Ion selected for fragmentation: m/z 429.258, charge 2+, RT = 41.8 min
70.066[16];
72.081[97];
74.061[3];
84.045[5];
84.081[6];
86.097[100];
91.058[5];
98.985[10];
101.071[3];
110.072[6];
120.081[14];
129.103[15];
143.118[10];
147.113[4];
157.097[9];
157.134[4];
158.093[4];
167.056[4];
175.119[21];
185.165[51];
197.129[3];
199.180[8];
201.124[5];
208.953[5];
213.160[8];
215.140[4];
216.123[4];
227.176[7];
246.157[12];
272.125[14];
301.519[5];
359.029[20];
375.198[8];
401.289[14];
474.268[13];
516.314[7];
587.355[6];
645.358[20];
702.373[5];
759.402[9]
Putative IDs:
#1 VIEDLLR | very likely
Modified residues: none
Calculated monoisotopic mass: 856.5018 Da
Intensity explained: 61%
Cleavages seen: 4 of 6
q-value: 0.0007
Neutral mass: 856.501 Da
Annotation: 175.119 [y1]; 401.289 [y3]; 516.314 [y4]; 645.358 [y5]; 213.160 [b2]; 158.093 [y1-17]; 185.165 [a2]; 199.180 [int LL-28]; 227.176 [int LL]; 72.081 [imm(V)]; 84.045 [imm(E-18)]; 86.097 [imm(L/I)]

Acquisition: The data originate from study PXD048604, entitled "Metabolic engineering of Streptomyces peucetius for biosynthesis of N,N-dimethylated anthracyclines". The sample was sourced from Streptomyces peucetius subsp. caesius. Protease: trypsin. The instrument was Q Exactive HF, and the fragmentation method was HCD.